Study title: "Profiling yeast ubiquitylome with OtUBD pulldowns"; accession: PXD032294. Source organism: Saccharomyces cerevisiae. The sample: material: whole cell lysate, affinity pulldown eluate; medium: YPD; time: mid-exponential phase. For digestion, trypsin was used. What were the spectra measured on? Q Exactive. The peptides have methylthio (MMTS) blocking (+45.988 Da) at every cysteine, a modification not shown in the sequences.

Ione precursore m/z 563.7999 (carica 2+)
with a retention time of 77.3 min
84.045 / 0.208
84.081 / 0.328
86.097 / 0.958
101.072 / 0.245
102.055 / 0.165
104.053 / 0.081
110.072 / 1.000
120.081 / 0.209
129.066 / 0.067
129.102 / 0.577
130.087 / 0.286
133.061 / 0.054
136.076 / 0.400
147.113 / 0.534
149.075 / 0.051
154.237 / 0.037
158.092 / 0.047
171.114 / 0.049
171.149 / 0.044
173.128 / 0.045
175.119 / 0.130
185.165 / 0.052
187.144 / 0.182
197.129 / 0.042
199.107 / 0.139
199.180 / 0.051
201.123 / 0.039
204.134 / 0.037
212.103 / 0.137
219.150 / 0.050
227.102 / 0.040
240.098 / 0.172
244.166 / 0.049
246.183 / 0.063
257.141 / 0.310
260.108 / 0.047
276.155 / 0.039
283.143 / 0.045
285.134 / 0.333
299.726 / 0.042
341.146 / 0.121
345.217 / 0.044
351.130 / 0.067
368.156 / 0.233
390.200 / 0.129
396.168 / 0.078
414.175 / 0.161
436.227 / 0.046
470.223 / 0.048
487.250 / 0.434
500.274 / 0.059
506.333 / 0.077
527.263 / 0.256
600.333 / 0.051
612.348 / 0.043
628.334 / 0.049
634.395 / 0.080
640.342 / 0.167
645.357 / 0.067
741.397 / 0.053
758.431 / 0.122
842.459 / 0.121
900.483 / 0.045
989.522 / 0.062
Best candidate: HFEILPNEK, 99%
Elemental formula: C52H79N13O15
Theoretical neutral mass: 1125.5819 Da
Explained intensity: 68%
Cleavages seen: 8 of 8
Organism: Saccharomyces cerevisiae
Assignments:
84.045 / 0.208 (immonium E-H2O)
84.081 / 0.328 (immonium K-NH3)
86.097 / 0.958 (immonium L/I)
101.072 / 0.245 (unassigned)
102.055 / 0.165 (immonium E)
104.053 / 0.081 (unassigned)
110.072 / 1.000 (immonium H)
120.081 / 0.209 (immonium F)
129.066 / 0.067 (unassigned)
129.102 / 0.577 (y1-H2O)
130.087 / 0.286 (y1-NH3)
133.061 / 0.054 (unassigned)
136.076 / 0.400 (unassigned)
147.113 / 0.534 (y1)
149.075 / 0.051 (unassigned)
154.237 / 0.037 (unassigned)
158.092 / 0.047 (unassigned)
171.114 / 0.049 (unassigned)
171.149 / 0.044 (unassigned)
173.128 / 0.045 (unassigned)
175.119 / 0.130 (unassigned)
185.165 / 0.052 (unassigned)
187.144 / 0.182 (unassigned)
197.129 / 0.042 (unassigned)
199.107 / 0.139 (unassigned)
199.180 / 0.051 (unassigned)
201.123 / 0.039 (unassigned)
204.134 / 0.037 (unassigned)
212.103 / 0.137 (int(PN))
219.150 / 0.050 (unassigned)
227.102 / 0.040 (unassigned)
240.098 / 0.172 (unassigned)
244.166 / 0.049 (unassigned)
246.183 / 0.063 (unassigned)
257.141 / 0.310 (a2)
260.108 / 0.047 (unassigned)
276.155 / 0.039 (y2)
283.143 / 0.045 (unassigned)
285.134 / 0.333 (b2)
299.726 / 0.042 (unassigned)
341.146 / 0.121 (int(PNE))
345.217 / 0.044 (unassigned)
351.130 / 0.067 (unassigned)
368.156 / 0.233 (unassigned)
390.200 / 0.129 (y3)
396.168 / 0.078 (b3-H2O)
414.175 / 0.161 (b3)
436.227 / 0.046 (unassigned)
470.223 / 0.048 (y4-NH3)
487.250 / 0.434 (y4)
500.274 / 0.059 (unassigned)
506.333 / 0.077 (unassigned)
527.263 / 0.256 (b4)
600.333 / 0.051 (y5)
612.348 / 0.043 (a5)
628.334 / 0.049 (unassigned)
634.395 / 0.080 (unassigned)
640.342 / 0.167 (b5)
645.357 / 0.067 (unassigned)
741.397 / 0.053 (unassigned)
758.431 / 0.122 (unassigned)
842.459 / 0.121 (y7)
900.483 / 0.045 (unassigned)
989.522 / 0.062 (y8)